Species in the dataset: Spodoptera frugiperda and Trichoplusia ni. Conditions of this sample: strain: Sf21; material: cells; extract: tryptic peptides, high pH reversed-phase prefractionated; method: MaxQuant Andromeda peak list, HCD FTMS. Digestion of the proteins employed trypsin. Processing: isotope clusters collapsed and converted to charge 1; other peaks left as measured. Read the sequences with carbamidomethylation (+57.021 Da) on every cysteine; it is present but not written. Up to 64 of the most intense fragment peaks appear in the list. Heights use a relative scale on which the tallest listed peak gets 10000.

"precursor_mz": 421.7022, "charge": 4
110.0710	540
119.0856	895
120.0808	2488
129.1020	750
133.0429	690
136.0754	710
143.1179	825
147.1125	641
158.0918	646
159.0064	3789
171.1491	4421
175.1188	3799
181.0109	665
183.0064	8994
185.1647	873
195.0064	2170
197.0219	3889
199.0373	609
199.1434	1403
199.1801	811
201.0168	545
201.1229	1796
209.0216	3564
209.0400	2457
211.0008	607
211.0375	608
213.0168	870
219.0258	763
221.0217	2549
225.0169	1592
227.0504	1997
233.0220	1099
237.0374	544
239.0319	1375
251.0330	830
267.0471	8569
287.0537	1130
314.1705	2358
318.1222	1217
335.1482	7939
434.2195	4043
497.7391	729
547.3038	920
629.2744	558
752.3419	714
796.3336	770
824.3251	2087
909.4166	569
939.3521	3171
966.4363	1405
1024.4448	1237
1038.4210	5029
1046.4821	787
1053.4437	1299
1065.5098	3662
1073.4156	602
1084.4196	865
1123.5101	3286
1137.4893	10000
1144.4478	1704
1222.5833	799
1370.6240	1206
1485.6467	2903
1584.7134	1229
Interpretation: VVDLLAVNCDIVCR with a calcium ion in place of two protons (+37.947 Da); the site is not settled
Confidence: fairly high
Neutral mass: 1682.780 Da
Fragment annotation: 175.1188 = y1; 335.1482 = y2; 434.2195 = y3; 547.3038 = y4; 1073.4156 = y8; 1144.4478 = y9; 629.2744 = y10^2+; 1370.6240 = y11; 1485.6467 = y12; 1584.7134 = y13; 199.1434 = b2; 314.1705 = b3; 1137.4893 = b10; 158.0918 = y1-NH3; 318.1222 = y2-NH3; 171.1491 = a2; 133.0429 = immonium C(cam)